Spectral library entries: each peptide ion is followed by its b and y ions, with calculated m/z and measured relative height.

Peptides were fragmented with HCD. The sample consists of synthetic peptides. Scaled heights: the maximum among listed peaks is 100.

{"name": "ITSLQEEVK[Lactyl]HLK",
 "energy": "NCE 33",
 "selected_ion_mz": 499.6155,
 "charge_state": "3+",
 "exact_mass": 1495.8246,
 "masses": [147.113, 215.139, 260.197, 302.171, 348.724, 397.256, 541.796, 597.372, 598.338, 641.854, 692.378, 696.440, 825.483, 954.525, 1082.584, 1195.668],
 "heights": [48, 55, 37, 7, 5, 53, 15, 56, 17, 18, 31, 47, 48, 100, 47, 10],
 "label": ["y1", "b2", "y2", "b3", "y5^2", "y3", "y8^2", "y4", "y9^2", "y10^2", "y11^2", "y5", "y6", "y7", "y8", "y9"]}

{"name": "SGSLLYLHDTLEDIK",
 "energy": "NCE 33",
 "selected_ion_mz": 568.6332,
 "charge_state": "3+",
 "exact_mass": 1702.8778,
 "masses": [145.061, 147.113, 232.093, 260.197, 345.177, 375.224, 417.216, 485.746, 504.266, 542.288, 617.350, 623.819, 680.361, 718.398, 736.903, 780.419, 808.930, 833.425, 970.484, 1083.568, 1246.631, 1359.715],
 "heights": [57, 57, 40, 100, 8, 15, 6, 60, 7, 27, 11, 38, 58, 27, 8, 14, 5, 50, 63, 36, 24, 5],
 "label": ["b2", "y1", "b3", "y2", "b4", "y3", "y7^2", "y8^2", "y4", "y9^2", "y5", "y10^2", "y11^2", "y6", "y12^2", "y13^2", "y14^2", "y7", "y8", "y9", "y10", "y11"]}

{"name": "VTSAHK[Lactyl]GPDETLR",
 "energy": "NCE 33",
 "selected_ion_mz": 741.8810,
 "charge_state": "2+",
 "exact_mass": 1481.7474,
 "masses": [175.119, 201.123, 288.155, 288.203, 359.193, 365.690, 377.198, 389.251, 483.238, 494.259, 496.251, 518.293, 547.759, 562.788, 598.307, 633.320, 641.823, 692.347, 696.367, 730.373, 753.389, 787.394, 850.442, 965.469, 987.511, 1094.511, 1124.569, 1195.607, 1282.639, 1308.643, 1383.686],
 "heights": [11, 5, 2, 2, 2, 1, 1, 6, 1, 2, 20, 19, 1, 34, 9, 4, 16, 16, 18, 17, 5, 100, 1, 4, 64, 2, 25, 6, 11, 1, 1],
 "label": ["y1", "b2", "b3", "y2", "b4", "y6^2", "b7^2", "y3", "b9^2", "y8^2", "b5", "y4", "b10^2", "y9^2", "y10^2", "y5", "y11^2", "y12^2", "b6", "y6", "b7", "y7", "b8", "b9", "y8", "b10", "y9", "y10", "y11", "b12", "y12"]}

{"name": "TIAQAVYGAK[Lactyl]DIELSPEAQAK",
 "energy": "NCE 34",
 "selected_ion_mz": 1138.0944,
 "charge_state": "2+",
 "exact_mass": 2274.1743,
 "masses": [147.113, 215.139, 218.150, 286.176, 346.208, 414.235, 417.246, 485.272, 584.340, 643.341, 730.373, 843.457, 972.500, 1085.584, 1200.611, 1400.727, 1471.764, 1528.785, 1691.849],
 "heights": [4, 30, 12, 12, 10, 8, 24, 31, 6, 100, 53, 31, 19, 15, 13, 10, 6, 19, 13],
 "label": ["y1", "b2", "y2", "b3", "y3", "b4", "y4", "b5", "b6", "y6", "y7", "y8", "y9", "y10", "y11", "y12", "y13", "y14", "y15"]}

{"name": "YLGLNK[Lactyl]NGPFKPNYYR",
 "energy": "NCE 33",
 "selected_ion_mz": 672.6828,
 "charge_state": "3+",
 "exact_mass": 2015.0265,
 "masses": [175.119, 277.155, 334.176, 338.182, 420.722, 501.246, 542.782, 571.293, 615.289, 628.315, 712.341, 728.373, 761.419, 785.394, 840.436, 841.936, 870.447, 926.989, 987.505, 1084.557, 1141.579, 1255.622, 1455.738],
 "heights": [24, 21, 15, 7, 2, 4, 2, 8, 4, 13, 100, 13, 8, 26, 16, 5, 85, 13, 6, 17, 30, 24, 4],
 "label": ["y1", "b2", "b3", "y2", "y6^2", "y3", "y8^2", "y9^2", "y4", "y10^2", "y5", "y11^2", "b6", "y12^2", "y6", "y13^2", "y14^2", "y15^2", "y7", "y8", "y9", "y10", "y11"]}

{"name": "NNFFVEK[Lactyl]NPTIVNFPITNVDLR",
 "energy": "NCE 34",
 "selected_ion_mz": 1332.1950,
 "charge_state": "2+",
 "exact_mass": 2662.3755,
 "masses": [175.119, 229.093, 288.203, 376.162, 403.230, 523.230, 616.341, 717.389, 751.341, 927.526, 1074.594, 1188.637, 1287.706, 1400.790, 1501.837, 1598.890, 1712.933, 1913.049],
 "heights": [32, 56, 88, 88, 17, 28, 11, 20, 8, 81, 20, 44, 59, 8, 7, 100, 34, 11],
 "label": ["y1", "b2", "y2", "b3", "y3", "b4", "y5", "y6", "b6", "y8", "y9", "y10", "y11", "y12", "y13", "y14", "y15", "y16"]}

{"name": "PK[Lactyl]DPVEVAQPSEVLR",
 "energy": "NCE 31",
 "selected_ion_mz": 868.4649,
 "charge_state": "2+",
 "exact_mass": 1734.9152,
 "masses": [175.119, 288.203, 298.176, 387.271, 413.203, 419.221, 454.740, 516.314, 518.769, 609.324, 662.367, 700.399, 719.880, 738.367, 819.938, 828.457, 837.435, 899.495, 908.472, 998.563, 1036.531, 1127.605, 1226.674, 1323.727, 1438.754, 1448.727, 1638.870],
 "heights": [20, 5, 54, 4, 100, 2, 1, 1, 1, 10, 6, 37, 1, 13, 1, 9, 11, 27, 6, 18, 3, 18, 2, 66, 28, 2, 1],
 "label": ["y1", "y2", "b2", "y3", "b3", "b7^2", "b8^2", "y4", "b9^2", "b5", "y12^2", "y6", "y13^2", "b6", "y14^2", "y7", "b7", "y8", "b8", "y9", "b9", "y10", "y11", "y12", "y13", "b13", "y14"]}